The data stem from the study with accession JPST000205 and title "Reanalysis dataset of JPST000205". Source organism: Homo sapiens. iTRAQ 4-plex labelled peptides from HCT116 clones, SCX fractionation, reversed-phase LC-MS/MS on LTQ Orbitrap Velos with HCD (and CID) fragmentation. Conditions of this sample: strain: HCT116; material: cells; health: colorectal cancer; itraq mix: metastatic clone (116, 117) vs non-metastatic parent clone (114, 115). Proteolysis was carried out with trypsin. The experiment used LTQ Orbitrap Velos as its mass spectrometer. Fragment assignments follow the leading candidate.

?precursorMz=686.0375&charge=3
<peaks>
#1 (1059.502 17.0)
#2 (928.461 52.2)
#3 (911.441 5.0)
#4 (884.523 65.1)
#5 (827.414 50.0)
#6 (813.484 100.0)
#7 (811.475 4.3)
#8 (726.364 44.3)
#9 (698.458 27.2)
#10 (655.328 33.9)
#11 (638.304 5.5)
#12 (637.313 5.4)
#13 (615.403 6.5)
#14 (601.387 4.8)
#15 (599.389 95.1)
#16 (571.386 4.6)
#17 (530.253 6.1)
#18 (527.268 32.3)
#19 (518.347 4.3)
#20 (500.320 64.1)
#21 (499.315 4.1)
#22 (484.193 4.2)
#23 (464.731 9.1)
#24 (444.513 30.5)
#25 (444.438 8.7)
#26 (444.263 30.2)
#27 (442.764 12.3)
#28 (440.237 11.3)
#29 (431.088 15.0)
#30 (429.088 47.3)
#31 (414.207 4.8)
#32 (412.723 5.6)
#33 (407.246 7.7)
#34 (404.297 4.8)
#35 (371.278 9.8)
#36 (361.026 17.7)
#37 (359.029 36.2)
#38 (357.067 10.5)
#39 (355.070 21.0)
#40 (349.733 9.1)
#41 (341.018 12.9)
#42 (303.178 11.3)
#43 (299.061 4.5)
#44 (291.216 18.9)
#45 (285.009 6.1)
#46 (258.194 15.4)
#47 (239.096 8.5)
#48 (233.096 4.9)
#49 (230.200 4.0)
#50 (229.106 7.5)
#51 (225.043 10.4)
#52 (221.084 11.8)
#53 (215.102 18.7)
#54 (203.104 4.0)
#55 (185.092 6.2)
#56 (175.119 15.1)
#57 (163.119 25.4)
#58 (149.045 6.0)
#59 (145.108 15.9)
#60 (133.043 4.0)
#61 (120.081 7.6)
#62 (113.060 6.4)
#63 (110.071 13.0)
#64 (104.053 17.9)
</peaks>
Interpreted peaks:
175.12	y1 +R
303.18	y2 +Q
440.24	y3 +H
527.27	y4 +S
655.33	y5 +Q
726.36	y6 +A
827.41	y7 +T
414.21	y7++
928.46	y8 +T
464.73	y8++
1059.50	y9 +M
530.25	y9++
258.19	b1 +(+144.10)-I
371.28	b2 +I
500.32	b3 +E
599.39	b4 +V
698.46	b5 +V
813.48	b6 +D
884.52	b7 +A
637.31	y5-H2O
638.30	y5-NH3
911.44	y8-NH3
230.20	a1
185.09	internal TT-H2O
203.10	internal TT
215.10	internal VD
233.10	internal MT
104.05	Imm-M
110.07	Imm-H
145.11	intact tag
Match: (+144.10)-IIEVVDAIMTTAQSHQR
Estimated probability: 0.99
Also possible: nothing close
Calculated mass: 2055.0905 Da
Precursor error: +0.1 ppm
Intensity explained: 65%
Taxon: Homo sapiens
Measured neutral mass: 2055.091 Da
Stretches of unproven order: none